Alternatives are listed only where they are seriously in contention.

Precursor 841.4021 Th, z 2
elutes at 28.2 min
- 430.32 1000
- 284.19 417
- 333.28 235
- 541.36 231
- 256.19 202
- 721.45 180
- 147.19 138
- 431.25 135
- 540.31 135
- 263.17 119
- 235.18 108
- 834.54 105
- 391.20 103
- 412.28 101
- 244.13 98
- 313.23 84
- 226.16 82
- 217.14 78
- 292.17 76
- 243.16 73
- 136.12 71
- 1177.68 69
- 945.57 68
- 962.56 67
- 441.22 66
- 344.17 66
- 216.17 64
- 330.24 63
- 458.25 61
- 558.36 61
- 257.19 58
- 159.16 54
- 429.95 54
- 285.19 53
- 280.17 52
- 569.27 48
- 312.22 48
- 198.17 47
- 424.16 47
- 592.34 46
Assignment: FDQNSQQIYQPWK 99%
Modified residues: none; Elemental formula: C77H108N20O23; Calculated mass: 1680.7896 Da; Share of listed intensity explained: 62%; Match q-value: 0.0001; Neutral mass: 1680.790 Da
Peak labels:
147.19	y_1 +K
333.28	y_2 +W
430.32	y_3 +P
558.36	y_4 +Q
721.45	y_5 +Y
834.54	y_6 +I
962.56	y_7 +Q
1177.68	y_9 +SQ
263.17	b_2 +FD
391.20	b_3 +Q
592.34	b_5 +NS
412.28	y_3-H2O
540.31	y_4-H2O
541.36	y_4-NH3
945.57	y_7-NH3
235.18	a_2
136.12	Y immonium
159.16	W immonium
431.25	y_3 13C

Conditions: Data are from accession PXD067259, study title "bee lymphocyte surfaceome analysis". Origin (species): Apis mellifera. Experimental condition: material: hemocytes; extract: cell-surface tryptic shaving peptides. The proteins were cleaved with trypsin. Mass spectrometer: Orbitrap Exploris 240. Fragmentation method: HCD. Expect fragment mass errors of up to 0.5 m/z.